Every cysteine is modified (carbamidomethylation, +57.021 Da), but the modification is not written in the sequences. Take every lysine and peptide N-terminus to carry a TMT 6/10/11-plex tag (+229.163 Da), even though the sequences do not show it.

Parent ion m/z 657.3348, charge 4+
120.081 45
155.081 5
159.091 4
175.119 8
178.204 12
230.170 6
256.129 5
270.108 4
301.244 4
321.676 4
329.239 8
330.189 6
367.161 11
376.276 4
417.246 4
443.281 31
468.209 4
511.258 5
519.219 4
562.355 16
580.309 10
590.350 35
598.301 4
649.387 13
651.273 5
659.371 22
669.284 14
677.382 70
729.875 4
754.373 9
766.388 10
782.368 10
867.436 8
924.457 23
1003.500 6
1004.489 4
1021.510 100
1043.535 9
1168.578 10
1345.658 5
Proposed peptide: VNFSPPGDTSNLFPGTWYLER (almost certain, 99%)
PTMs: only the fixed ones; Theoretical neutral mass: 2625.3066 Da; Matched intensity: 87%; Bond coverage: 14 of 20; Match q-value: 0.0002; From protein: Hydroxymethylglutaryl-CoA synthase, mitochondrial (Hmgcs2, P54869); Taxon: Mus musculus; Measured neutral mass: 2625.310 Da; Residues whose order the peaks leave open: P5-D8, T9-N11, L19-E20
Assigned peaks:
175.119 → y1
417.246 → y3
580.309 → y4
766.388 → y5
867.436 → y6
924.457 → y7
1021.510 → y8
511.258 → y8^2
1168.578 → y9
329.239 → b1
443.281 → b2
590.350 → b3
677.382 → b4
1043.535 → b8
1345.658 → b11
1003.500 → y8-H2O
1004.489 → y8-NH3
659.371 → b4-H2O
301.244 → a1
562.355 → a3
649.387 → a4
155.081 → int PG
256.129 → int PGT
270.108 → int PGD
367.161 → int PPGD
468.209 → int PPGDT
120.081 → immonium F
159.091 → immonium W
230.170 → intact tag

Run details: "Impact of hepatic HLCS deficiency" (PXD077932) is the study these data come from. Species: Mus musculus. The sample: run type: fraction series; material: liver; genotype: Hlcs floxed; time: 24 h fasted; tmt mix: eGFP-injected control and iCre-injected Hlcs liver knockout; fraction: 10. Digestion enzyme: trypsin. Spectra were acquired by HCD fragmentation; the instrument was Orbitrap Fusion Lumos.